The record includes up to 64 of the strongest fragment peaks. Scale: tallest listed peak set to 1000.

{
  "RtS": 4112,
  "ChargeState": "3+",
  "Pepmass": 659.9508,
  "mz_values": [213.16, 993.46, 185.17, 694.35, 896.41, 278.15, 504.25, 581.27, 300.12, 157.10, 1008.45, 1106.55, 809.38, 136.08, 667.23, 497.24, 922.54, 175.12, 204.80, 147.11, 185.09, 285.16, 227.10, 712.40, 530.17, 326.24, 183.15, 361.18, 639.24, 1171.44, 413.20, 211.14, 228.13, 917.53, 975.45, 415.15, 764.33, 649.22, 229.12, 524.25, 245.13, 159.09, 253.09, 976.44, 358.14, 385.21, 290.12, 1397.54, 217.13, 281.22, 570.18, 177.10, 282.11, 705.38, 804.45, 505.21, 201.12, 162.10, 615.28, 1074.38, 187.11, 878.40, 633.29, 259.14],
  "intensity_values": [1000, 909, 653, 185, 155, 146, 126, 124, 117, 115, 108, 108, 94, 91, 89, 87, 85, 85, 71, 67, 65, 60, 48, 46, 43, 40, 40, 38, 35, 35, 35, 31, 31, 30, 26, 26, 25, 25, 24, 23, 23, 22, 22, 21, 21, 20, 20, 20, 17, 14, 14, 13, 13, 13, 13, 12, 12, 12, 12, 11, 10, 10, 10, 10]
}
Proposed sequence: VGFPSDDDHPFMEPEMK (0.90)
Modifications: none
Molecular formula: C87H124N20O29S2
Monoisotopic mass: 1976.8285 Da
Intensity explained: 11%
Bonds covered: 7 of 16
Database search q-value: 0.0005
Measured neutral mass: 1976.831 Da
Residues whose order the peaks leave open: V1-G2, F3-H9, P10-F11, P14-E15
Labelled peaks:
  147.11 y(1)
  157.10 b(2)
  278.15 y(2)
  504.25 y(4)
  615.28 y(5)-H2O
  633.29 y(5)
  764.33 y(6)
  1008.45 y(8)

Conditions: Digestion protease: trypsin. Run on Q Exactive.